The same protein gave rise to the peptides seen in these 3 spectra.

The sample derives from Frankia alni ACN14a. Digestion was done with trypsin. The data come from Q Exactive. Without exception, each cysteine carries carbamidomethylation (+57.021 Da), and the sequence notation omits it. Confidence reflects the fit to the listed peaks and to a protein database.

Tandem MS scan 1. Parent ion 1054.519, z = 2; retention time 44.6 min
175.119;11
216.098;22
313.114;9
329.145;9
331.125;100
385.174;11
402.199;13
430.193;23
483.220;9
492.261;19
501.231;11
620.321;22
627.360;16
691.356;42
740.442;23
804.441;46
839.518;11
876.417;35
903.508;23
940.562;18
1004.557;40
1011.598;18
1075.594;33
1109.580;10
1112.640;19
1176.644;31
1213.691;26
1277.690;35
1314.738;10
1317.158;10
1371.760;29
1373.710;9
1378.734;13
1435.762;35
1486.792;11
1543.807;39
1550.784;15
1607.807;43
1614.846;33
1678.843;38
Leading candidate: TNDVAGDGTTTATVLAQAM[Oxidation]VR
Certainty: 0.99
Matched peaks: 175.119 = y1+, 216.098 = b2+, 313.114 = b3-H2O+, 329.145 = int(NDV), 331.125 = b3+, 402.199 = a4+, 430.193 = b4+, 483.220 = b5-H2O+, 492.261 = y4+, 501.231 = b5+, 620.321 = y5+, 627.360 = y6-CH4SO+, 691.356 = y6+, 740.442 = y7-CH4SO+, 804.441 = y7+, 903.508 = y8+, 940.562 = y9-CH4SO+, 1004.557 = y9+, 1011.598 = y10-CH4SO+, 1075.594 = y10+, 1112.640 = y11-CH4SO+, 1176.644 = y11+, 1213.691 = y12-CH4SO+, 1277.690 = y12+, 1314.738 = y13-CH4SO+, 1371.760 = y14-CH4SO+, 1378.734 = y13+, 1435.762 = y14+, 1486.792 = y15-CH4SO+, 1543.807 = y16-CH4SO+, 1550.784 = y15+, 1607.807 = y16+, 1614.846 = y17-CH4SO+, 1678.843 = y17+

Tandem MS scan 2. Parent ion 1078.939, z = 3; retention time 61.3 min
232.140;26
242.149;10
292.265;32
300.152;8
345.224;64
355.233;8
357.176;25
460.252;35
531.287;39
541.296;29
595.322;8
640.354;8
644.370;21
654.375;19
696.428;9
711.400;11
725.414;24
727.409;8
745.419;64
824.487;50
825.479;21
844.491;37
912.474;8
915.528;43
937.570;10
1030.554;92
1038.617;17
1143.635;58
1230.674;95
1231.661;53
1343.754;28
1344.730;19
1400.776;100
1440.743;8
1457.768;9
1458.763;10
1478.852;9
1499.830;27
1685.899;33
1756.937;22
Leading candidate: ALLQDIAVLTGGQVVAGEVGLSLDAVTLADLGR
Certainty: 0.99
Matched peaks: 232.140 = y2+, 242.149 = int(LQ), 300.152 = int(DIA), 345.224 = y3+, 355.233 = int(LLQ), 357.176 = int(LQD), 460.252 = y4+, 531.287 = y5+, 541.296 = b5+, 644.370 = y6+, 654.375 = b6+, 725.414 = b7+, 727.409 = y7-H2O+, 745.419 = y7+, 824.487 = b8+, 844.491 = y8+, 915.528 = y9+, 937.570 = b9+, 1030.554 = y10+, 1038.617 = b10+, 1143.635 = y11+, 1230.674 = y12+, 1343.754 = y13+, 1400.776 = y14+, 1478.852 = b15+, 1499.830 = y15+, 1685.899 = y17+, 1756.937 = y18+

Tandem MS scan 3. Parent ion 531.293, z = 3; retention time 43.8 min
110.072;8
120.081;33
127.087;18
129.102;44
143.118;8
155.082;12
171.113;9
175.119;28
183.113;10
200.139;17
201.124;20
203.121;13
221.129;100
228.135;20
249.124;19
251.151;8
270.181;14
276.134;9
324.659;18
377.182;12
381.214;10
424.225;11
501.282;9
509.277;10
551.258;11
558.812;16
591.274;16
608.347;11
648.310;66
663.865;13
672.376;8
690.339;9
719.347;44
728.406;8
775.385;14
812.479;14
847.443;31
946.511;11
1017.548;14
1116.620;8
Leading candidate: TFQVVAVKAPGFGDR
Certainty: 0.99
Matched peaks: 120.081 = imm F, 127.087 = int(PG-CO), 143.118 = int(VA-CO), 155.082 = int(PG), 171.113 = int(VA), 175.119 = y1+, 200.139 = int(KA), 221.129 = a2+, 228.135 = int(QV), 249.124 = b2+, 270.181 = int(VVA), 276.134 = y5++, 324.659 = y6++, 377.182 = b3+, 424.225 = y8++, 509.277 = y10++, 551.258 = y5+, 558.812 = y11++, 608.347 = y12++, 648.310 = y6+, 663.865 = y13-NH3++, 672.376 = y13++, 719.347 = y7+, 847.443 = y8+, 946.511 = y9+, 1017.548 = y10+, 1116.620 = y11+

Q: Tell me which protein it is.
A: Chaperonin GroEL 1 (groEL1, Q0RRL9).

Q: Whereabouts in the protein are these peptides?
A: TNDVAGDGTTTATVLAQAMVR (80-100), TFQVVAVKAPGFGDR (268-282), ALLQDIAVLTGGQVVAGEVGLSLDAVTLADLGR (285-317).

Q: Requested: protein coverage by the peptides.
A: The sequence coverage is 69 of 550 residues, equal to 13%.